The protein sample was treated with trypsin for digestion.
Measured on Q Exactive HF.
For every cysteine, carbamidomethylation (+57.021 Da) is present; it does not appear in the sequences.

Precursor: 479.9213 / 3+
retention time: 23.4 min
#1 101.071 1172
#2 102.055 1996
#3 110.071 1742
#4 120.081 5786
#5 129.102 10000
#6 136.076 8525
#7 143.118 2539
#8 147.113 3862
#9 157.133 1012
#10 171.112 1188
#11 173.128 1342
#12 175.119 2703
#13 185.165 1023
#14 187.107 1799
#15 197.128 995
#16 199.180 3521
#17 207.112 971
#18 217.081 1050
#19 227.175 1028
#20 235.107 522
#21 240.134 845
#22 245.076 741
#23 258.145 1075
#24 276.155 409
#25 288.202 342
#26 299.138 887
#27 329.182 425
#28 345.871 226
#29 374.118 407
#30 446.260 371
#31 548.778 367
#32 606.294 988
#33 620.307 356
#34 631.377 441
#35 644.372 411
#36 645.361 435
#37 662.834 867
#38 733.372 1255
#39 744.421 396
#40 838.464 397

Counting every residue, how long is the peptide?
The peptide is 12 residues long.

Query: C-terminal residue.
Lysine (K)

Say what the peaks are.
147.113 → y1 +K
276.155 → y2 +E
446.260 → y4 +AV
838.464 → y7 +YKT
548.778 → y9^2 +EE
606.294 → y10^2 +D
662.834 → y11^2 +L
227.175 → b2 +IL
129.102 → y1-H2O
258.145 → y2-H2O
199.180 → a2
374.118 → int(DEE)
102.055 → imm. E
136.076 → imm. Y

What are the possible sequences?
  ILDEEYKTAVEK, 99%

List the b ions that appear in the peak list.
b2.

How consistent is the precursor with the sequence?
Against the calculated m/z of 479.9206, the error is +1.5 ppm.

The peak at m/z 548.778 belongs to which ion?
The ion y9^2 gives the peak at m/z 548.778; it corresponds to the last 9 residues (EEYKTAVEK), charge 2+.